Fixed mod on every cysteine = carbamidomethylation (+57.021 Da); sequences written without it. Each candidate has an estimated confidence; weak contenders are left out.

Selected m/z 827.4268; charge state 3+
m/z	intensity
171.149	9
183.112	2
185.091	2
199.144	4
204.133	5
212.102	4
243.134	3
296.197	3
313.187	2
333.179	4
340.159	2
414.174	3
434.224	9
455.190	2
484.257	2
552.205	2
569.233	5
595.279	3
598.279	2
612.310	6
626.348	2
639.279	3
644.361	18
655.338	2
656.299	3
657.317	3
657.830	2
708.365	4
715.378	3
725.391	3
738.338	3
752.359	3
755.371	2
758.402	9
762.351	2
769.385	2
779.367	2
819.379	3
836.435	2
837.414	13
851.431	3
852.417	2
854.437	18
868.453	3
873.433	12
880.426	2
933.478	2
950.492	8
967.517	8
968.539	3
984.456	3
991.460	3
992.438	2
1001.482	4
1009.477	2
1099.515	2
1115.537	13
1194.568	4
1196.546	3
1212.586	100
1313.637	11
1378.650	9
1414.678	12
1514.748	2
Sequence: VVNNGQLEIVTTPNQDNPLTEGK (likely, 75%); alternatively VVNNGQLEIVTTPNQDNPITEGK (unlikely, 25%)
Peak assignments under the best match: 171.149 (a2) | 199.144 (b2) | 204.133 (y2) | 212.102 (int PN) | 243.134 (int LE) | 313.187 (b3) | 333.179 (y3) | 340.159 (int PNQ) | 414.174 (int NNGQ) | 434.224 (y4) | 455.190 (int PNQD) | 484.257 (b5) | 569.233 (int PNQDN) | 595.279 (b6-17) | 598.279 (y11-17^2) | 612.310 (b6) | 626.348 (y6-18) | 644.361 (y6) | 657.317 (y12^2) | 708.365 (b7-17) | 725.391 (b7) | 758.402 (y7) | 836.435 (b8-18) | 837.414 (b8-17) | 854.437 (b8) | 873.433 (y8) | 950.492 (b9-17) | 967.517 (b9) | 984.456 (y9-17) | 1001.482 (y9) | 1115.537 (y10) | 1194.568 (y11-18) | 1212.586 (y11) | 1313.637 (y12) | 1414.678 (y13)

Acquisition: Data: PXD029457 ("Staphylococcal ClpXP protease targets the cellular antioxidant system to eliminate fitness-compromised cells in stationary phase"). The sample material stems from Staphylococcus aureus. The digest was prepared with trypsin. Instrument | Orbitrap Fusion Lumos.